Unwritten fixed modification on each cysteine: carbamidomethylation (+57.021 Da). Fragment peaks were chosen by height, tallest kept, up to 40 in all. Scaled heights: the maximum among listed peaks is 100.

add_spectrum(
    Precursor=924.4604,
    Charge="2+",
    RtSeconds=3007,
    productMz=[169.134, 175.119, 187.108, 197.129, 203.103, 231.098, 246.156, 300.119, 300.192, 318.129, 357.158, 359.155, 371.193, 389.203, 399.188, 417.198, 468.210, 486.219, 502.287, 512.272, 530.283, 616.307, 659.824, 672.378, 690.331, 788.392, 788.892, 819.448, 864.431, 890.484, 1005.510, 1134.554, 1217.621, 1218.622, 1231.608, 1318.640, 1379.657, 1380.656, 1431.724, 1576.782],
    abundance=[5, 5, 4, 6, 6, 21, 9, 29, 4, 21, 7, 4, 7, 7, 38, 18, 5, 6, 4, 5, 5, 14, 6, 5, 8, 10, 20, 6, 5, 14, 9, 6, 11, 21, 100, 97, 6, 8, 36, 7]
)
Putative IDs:
#1 TESVISPEDAFNQAIAR - 99%
Molecular formula: C79H126N22O29; Mass error: +0.1 ppm; Bonds covered: 12 of 16; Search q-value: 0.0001; Source protein: Sll1979 protein (sll1979, P73921); Protein's organism: Synechocystis sp.; Residues the ladder does not order: T1-E2, N12-I15
Assigned peaks: 175.119 -> y1, 187.108 -> int(SV), 203.103 -> a2, 231.098 -> b2, 246.156 -> y2, 300.119 -> b3-H2O, 300.192 -> int(SVI), 318.129 -> b3, 389.203 -> a4, 399.188 -> b4-H2O, 417.198 -> b4, 502.287 -> a5, 512.272 -> b5-H2O, 530.283 -> b5, 616.307 -> y11++, 659.824 -> y12++, 672.378 -> y6, 819.448 -> y7, 890.484 -> y8, 1005.510 -> y9, 1134.554 -> y10, 1231.608 -> y11, 1318.640 -> y12, 1431.724 -> y13

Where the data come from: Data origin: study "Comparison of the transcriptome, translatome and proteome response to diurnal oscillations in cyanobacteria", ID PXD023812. Species sampled: Synechocystis sp. PCC 6803 substr. GT-I. Sample conditions: strain: PCC 6803 substrain GT-I; material: cells; medium: BG-11; setting: turbidostat photobioreactor, artificial day-night light regime, 7% CO2. Digestion enzyme: trypsin. Recorded with HCD fragmentation (instrument: Q Exactive HF).